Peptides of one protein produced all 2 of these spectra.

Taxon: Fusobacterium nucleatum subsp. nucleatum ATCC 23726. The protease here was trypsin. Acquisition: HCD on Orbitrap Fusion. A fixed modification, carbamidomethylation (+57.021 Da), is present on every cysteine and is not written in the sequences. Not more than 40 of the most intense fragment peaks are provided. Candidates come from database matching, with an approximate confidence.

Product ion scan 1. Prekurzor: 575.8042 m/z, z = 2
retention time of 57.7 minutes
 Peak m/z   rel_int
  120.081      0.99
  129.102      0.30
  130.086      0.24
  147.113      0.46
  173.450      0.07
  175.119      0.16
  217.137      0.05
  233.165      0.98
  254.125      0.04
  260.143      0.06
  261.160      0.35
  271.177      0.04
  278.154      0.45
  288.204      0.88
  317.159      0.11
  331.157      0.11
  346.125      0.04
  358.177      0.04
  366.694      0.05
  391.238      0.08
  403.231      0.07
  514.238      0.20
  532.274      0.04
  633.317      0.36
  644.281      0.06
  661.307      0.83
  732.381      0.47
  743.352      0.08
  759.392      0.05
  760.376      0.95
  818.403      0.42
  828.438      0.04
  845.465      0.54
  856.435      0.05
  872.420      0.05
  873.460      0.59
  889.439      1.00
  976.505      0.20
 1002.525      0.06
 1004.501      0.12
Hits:
* NRENFVIMK, 99%
Marked peaks:
* 147.113 = y1
* 278.154 = y2
* 391.238 = y3
* 514.238 = b4
* 661.307 = b5
* 331.157 = b5^2
* 760.376 = b6
* 873.460 = b7
* 1004.501 = b8
* 129.102 = y1-H2O
* 130.086 = y1-NH3
* 260.143 = y2-H2O
* 254.125 = b2-NH3
* 644.281 = b5-NH3
* 743.352 = b6-NH3
* 856.435 = b7-NH3
* 732.381 = a6
* 845.465 = a7
* 976.505 = a8
* 120.081 = immonium F
Looks chimeric with: FLAGQTEDIR, charge 2, m/z 575.30; its peaks: y1 175.119, b2 261.160, y2 288.204, y3 403.231, y4 532.274, y5 633.317, y7 818.403, y8 889.439, y9 1002.525

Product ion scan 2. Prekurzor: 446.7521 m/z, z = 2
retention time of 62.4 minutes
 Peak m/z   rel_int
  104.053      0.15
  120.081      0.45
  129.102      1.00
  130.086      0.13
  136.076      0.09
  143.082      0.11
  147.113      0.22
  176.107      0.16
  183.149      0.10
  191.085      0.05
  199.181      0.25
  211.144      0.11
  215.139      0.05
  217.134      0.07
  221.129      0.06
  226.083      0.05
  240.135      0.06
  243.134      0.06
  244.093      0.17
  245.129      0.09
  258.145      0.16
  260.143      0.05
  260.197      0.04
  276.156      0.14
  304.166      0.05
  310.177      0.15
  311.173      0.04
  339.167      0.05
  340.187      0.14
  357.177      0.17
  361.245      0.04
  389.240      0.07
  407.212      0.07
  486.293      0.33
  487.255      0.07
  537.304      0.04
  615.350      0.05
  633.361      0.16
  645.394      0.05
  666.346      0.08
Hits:
* MKFPLEK, 99%
Marked peaks:
* 147.113 = y1
* 276.156 = y2
* 389.240 = y3
* 486.293 = y4
* 633.361 = y5
* 260.143 = b2
* 407.212 = b3
* 129.102 = y1-H2O
* 130.086 = y1-NH3
* 258.145 = y2-H2O
* 615.350 = y5-H2O
* 340.187 = internal-PLE
* 487.255 = internal-FPLE
* 104.053 = immonium M
* 120.081 = immonium F

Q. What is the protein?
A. Beta-ketoacyl-[acyl-carrier-protein] synthase III (fabH, Q8RGX7).

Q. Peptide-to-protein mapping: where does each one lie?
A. NRENFVIMK (209-217), MKFPLEK (267-273).

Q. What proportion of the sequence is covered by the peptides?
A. 5% of the sequence (16 out of 328 residues).